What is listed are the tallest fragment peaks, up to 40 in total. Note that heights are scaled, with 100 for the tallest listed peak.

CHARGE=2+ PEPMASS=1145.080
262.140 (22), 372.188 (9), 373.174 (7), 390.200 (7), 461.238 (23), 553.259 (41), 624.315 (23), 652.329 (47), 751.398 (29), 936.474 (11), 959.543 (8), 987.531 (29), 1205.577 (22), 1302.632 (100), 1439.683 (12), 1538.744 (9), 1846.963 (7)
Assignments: 262.140 (y2+ +DK), 390.200 (y3+ +Q), 461.238 (y4+ +A), 936.474 (y8+), 1205.577 (y11+ +GPD), 1302.632 (y12+ +P), 1439.683 (y13+ +H), 1538.744 (y14+ +V), 553.259 (b6+), 652.329 (b7+ +V), 751.398 (b8+ +V), 987.531 (b10+ +VH), 372.188 (y3-H2O+), 373.174 (y3-NH3+)
Match: (-17.03)-QLVDGGVVVHPGPDALQYAQDK
Confidence: highly likely
Elemental formula: C102H157N27O33; Bonds covered: 10 of 21; Order taken from the database: Q1-G6, G12-D14, A15-Y18, D21-K22

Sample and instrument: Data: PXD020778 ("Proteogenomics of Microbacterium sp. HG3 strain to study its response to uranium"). Sample from Microbacterium sp. The sample: strain: HG3. The digest was prepared with trypsin. Acquired on Q Exactive HF.